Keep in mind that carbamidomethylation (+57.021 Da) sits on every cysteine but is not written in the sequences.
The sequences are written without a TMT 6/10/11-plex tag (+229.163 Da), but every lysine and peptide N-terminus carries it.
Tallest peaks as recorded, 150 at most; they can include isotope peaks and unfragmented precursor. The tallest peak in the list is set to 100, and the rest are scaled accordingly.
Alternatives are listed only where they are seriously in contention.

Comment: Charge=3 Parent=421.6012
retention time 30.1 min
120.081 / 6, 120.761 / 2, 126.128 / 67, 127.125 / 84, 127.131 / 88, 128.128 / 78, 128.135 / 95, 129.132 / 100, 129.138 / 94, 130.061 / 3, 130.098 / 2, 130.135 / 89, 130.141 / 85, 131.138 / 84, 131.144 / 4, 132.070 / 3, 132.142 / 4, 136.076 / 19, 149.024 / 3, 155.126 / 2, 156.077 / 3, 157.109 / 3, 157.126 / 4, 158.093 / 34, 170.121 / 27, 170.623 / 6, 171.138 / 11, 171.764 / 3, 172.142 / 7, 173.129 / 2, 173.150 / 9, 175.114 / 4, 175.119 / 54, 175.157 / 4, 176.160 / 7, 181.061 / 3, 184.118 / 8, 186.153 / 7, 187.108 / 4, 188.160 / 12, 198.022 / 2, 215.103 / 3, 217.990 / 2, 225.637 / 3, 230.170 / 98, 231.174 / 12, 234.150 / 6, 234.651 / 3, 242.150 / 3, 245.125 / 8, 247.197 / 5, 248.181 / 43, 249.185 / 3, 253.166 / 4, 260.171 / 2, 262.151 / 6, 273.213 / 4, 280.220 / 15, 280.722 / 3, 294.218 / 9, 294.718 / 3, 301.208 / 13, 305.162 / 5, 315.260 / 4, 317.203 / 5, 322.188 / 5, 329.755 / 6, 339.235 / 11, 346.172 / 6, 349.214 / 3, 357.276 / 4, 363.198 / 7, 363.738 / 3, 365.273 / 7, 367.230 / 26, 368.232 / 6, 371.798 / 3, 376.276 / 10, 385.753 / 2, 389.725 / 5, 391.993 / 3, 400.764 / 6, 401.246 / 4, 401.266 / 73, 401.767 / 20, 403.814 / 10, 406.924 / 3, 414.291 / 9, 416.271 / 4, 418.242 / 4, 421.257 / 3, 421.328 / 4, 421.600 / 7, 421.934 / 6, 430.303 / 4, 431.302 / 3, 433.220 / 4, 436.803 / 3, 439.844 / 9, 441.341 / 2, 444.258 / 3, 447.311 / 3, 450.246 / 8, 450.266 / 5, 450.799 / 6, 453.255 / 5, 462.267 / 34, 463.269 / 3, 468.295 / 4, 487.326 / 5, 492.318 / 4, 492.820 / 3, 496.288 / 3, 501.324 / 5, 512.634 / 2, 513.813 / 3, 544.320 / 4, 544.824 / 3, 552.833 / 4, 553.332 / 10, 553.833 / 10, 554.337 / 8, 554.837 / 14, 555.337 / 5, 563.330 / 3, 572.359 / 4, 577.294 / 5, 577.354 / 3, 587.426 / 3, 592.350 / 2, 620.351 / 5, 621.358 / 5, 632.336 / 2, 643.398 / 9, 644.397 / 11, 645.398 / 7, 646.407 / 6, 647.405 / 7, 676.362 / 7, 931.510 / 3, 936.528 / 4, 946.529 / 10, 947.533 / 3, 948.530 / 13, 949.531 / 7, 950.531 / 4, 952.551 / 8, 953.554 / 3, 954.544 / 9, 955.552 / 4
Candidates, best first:
1. KVDVTSR, 0.99
Elemental formula: C49[13C]8H101N13[15N]2O16
Calculated mass: 1261.7760 Da
Error: +4.6 ppm
Explained intensity: 65%
Bonds covered: 6 of 6
Protein match: Endophilin-A1 (Sh3gl2, Q62420)
Protein positions: 39-45
Taxon: Mus musculus
Measured neutral mass: 1261.782 Da
Residues the ladder does not order: none
Annotation: tag reporter at 126.128, tag reporter at 127.125, tag reporter at 127.131, tag reporter at 128.128, tag reporter at 128.135, tag reporter at 129.132, tag reporter at 129.138, tag reporter at 130.135, tag reporter at 130.141, tag reporter at 131.138, tag reporter at 131.144, tag reporter isotope at 132.142, y1-H2O at 157.109, y1-NH3 at 158.093, y1 at 175.119, intact tag at 230.170, intact tag isotope at 231.174, y2-NH3 at 245.125, y2 at 262.151, b1^2 at 294.218, b1^2 isotope at 294.718, y3-NH3 at 346.172, y3 at 363.198, b3^2 at 401.266, b3^2 isotope at 401.767, p^3 at 421.600, p^3 isotope at 421.934, y4-H2O at 444.258, b4^2 at 450.799, y4 at 462.267, y4 isotope at 463.269, b5-H2O^2 at 492.318, b5-H2O^2 isotope at 492.820, b5^2 at 501.324, y5 at 577.294, b1 at 587.426, y6 at 676.362

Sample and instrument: Sample origin: Mus musculus. The sample: material: spinal cord, Triton X-100 insoluble fraction; extract: 0.5% Triton X-100 insoluble fraction. The digestion used trypsin. The data come from Orbitrap Fusion Lumos.